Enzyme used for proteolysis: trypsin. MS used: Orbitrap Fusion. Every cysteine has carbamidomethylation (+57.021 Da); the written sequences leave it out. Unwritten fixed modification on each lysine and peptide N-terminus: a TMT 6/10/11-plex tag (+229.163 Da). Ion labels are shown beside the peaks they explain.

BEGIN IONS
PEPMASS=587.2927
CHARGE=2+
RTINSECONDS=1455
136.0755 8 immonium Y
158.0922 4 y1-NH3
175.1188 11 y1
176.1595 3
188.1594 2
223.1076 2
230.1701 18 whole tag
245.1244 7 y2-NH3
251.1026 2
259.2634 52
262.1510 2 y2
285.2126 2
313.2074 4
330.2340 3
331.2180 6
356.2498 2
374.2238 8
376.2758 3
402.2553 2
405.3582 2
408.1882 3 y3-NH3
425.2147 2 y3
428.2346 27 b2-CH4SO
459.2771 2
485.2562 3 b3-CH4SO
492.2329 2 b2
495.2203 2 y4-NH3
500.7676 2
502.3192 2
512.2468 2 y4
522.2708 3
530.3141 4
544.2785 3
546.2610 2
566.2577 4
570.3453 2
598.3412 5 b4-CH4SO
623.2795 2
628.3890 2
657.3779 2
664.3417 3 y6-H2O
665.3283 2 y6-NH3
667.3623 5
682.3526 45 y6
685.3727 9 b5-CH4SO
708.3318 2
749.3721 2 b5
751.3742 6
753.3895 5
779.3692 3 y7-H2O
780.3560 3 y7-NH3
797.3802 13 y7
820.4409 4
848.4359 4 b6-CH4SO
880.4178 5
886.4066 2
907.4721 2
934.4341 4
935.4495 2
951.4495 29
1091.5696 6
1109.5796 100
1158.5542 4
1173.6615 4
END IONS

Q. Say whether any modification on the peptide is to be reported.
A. Yes: oxidation on M1 and deamidation on N2.

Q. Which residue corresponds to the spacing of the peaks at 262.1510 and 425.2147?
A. Delta = 163.0637; match: tyrosine (Y) (residue mass 163.0633).

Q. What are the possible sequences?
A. M(ox)N(deam)GLSYSR (almost certain, 99%)

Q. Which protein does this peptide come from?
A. Large ribosomal subunit protein bL20 (rplT, P55873), residues 71 to 78.

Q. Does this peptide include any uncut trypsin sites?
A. There are none.

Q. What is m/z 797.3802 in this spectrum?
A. m/z 797.3802 = y7; the last 7 residues (NGLSYSR), charge 1+.

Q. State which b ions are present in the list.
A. b2 and b5.